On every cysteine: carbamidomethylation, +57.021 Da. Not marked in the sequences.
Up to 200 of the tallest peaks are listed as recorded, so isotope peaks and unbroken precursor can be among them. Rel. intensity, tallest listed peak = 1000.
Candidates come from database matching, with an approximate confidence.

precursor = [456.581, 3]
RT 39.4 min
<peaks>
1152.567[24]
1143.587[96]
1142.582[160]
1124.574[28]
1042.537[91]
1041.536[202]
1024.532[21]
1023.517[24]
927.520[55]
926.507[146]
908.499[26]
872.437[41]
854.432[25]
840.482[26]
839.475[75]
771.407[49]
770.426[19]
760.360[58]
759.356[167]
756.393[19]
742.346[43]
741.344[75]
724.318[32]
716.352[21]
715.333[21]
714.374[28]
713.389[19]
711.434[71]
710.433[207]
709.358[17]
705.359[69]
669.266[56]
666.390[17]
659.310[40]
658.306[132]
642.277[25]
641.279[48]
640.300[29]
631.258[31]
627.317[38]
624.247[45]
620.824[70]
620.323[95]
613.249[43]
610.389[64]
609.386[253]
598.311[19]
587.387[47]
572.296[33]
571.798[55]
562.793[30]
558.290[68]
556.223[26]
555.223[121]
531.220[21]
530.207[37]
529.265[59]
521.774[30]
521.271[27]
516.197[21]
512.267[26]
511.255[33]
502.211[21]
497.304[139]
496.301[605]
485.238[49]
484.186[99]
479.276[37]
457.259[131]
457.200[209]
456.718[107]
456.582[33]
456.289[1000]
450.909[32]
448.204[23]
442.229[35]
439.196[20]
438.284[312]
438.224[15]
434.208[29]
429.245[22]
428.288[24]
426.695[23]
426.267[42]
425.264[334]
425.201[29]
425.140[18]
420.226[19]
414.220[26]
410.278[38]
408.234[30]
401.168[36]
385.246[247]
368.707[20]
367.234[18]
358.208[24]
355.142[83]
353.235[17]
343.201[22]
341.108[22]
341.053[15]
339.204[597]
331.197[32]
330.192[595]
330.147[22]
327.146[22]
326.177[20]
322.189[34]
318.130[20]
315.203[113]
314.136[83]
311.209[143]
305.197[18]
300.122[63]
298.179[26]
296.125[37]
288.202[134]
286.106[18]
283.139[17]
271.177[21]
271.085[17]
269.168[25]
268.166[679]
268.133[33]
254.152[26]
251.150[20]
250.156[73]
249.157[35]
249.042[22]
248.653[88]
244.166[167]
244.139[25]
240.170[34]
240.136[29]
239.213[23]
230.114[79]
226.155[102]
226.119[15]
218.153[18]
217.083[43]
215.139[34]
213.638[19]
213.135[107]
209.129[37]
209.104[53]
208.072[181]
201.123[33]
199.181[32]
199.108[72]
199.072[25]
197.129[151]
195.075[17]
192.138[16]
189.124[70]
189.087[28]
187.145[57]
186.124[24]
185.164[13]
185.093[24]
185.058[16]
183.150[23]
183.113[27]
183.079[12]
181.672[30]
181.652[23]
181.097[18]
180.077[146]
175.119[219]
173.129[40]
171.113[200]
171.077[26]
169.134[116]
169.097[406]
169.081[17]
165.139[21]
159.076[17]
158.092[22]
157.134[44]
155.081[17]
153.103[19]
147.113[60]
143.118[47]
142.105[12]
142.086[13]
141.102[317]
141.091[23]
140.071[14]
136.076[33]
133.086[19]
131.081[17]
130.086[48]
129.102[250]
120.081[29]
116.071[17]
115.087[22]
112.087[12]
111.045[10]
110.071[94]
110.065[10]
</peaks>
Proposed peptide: KPTDSETLAHIR
Assignment confidence: 99%
Elemental formula: C58H98N18O20
Matched intensity: 35%
Bonds covered: 11 of 11
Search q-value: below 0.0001
From protein: Uncharacterized protein Rv0898c (Rv0898c, P9WKP5)
Organism: Mycobacterium tuberculosis
Peak annotations: 110.07 immonium H | 112.09 immonium R-NH3 | 158.09 y1-NH3 | 175.12 y1 | 209.13 b2-NH3 | 213.14 y3²⁺ | 213.64 y3²⁺ 13C | 226.16 b2 | 248.65 y4²⁺ | 249.16 y4²⁺ 13C | 271.18 y2-NH3 | 288.20 y2 | 296.13 internal-PTD-H2O | 300.12 internal-SET-H2O | 305.20 y5²⁺ | 314.14 internal-PTD | 318.13 internal-SET | 322.19 internal-LAH | 401.17 internal-PTDS | 408.23 y3-NH3 | 425.20 b4-NH3 | 425.26 y3 | 426.27 y3 13C | 442.23 b4 | 450.91 prec-NH3³⁺ | 456.58 prec³⁺ | 479.28 y4-NH3 | 496.30 y4 | 497.30 y4 13C | 511.26 b5-H2O | 512.27 y9-H2O²⁺ | 521.27 y9²⁺ | 521.77 y9²⁺ 13C | 529.27 b5 | 530.21 internal-PTDSE | 562.79 y10-H2O²⁺ | 571.80 y10²⁺ | 572.30 y10²⁺ 13C | 609.39 y5 | 610.39 y5 13C | 620.32 y11²⁺ | 620.82 y11²⁺ 13C | 631.26 internal-PTDSET | 640.30 b6-H2O | 641.28 b6-NH3 | 642.28 b6-NH3 13C | 658.31 b6 | 659.31 b6 13C | 710.43 y6 | 711.43 y6 13C | 741.34 b7-H2O | 742.35 b7-H2O 13C | 759.36 b7 | 760.36 b7 13C | 839.48 y7 | 840.48 y7 13C | 854.43 b8-H2O | 872.44 b8 | 908.50 y8-H2O | 926.51 y8 | 1023.52 y9-H2O | 1041.54 y9 | 1042.54 y9 13C | 1124.57 y10-H2O | 1142.58 y10 | 1143.59 y10 13C

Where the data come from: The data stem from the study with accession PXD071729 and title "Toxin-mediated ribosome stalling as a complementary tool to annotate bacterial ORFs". The sample under study is from Mycobacterium tuberculosis H37Rv. The proteins had been digested by trypsin. Instrument of acquisition: Orbitrap Eclipse.